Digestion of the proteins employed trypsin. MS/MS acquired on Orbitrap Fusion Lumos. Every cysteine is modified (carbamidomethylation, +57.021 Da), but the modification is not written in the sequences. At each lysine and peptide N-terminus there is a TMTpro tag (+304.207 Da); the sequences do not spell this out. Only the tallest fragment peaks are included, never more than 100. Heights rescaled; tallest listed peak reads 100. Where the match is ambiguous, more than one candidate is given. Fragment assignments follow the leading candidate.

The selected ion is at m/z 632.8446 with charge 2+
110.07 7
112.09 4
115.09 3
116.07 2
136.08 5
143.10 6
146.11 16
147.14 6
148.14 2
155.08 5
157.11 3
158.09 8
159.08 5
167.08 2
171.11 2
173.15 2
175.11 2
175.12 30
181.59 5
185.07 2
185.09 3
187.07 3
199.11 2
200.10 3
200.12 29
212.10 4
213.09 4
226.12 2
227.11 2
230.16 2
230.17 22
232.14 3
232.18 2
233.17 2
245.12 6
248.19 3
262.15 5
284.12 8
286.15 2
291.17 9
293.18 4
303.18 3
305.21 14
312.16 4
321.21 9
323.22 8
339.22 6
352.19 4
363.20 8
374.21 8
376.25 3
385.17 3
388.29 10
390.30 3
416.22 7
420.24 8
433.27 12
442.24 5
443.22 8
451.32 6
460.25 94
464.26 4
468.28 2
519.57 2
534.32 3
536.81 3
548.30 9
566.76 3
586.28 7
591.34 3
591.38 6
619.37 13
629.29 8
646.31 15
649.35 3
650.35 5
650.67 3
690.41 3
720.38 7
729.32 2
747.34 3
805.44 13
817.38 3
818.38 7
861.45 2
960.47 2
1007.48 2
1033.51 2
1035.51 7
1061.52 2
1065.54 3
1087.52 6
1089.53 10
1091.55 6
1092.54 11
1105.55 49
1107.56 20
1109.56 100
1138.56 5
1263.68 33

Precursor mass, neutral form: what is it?
1263.675 Da, from (m/z − 1.00728) × 2.

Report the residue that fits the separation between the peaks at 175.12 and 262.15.
Taking the difference yields 87.03, in agreement with serine (S), residue mass 87.03.

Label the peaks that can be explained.
y1 +R 175.12 | y2 +S 262.15 | y3 +T 363.20 | y4 +P 460.25 | b1 +Q 433.27 | b2 +T 534.32 | b3 +G 591.34 | b4 +V 690.41 | b5 +D 805.44 | y1-18 157.11 | y1-17 158.09 | y2-17 245.12 | y4-18 442.24 | y4-17 443.22 | R-17 immonium 112.09 | cleaved tag 305.21

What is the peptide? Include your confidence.
QTGVDPTSR, firm, 99%

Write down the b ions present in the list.
b1, b2, b3, b4 and b5.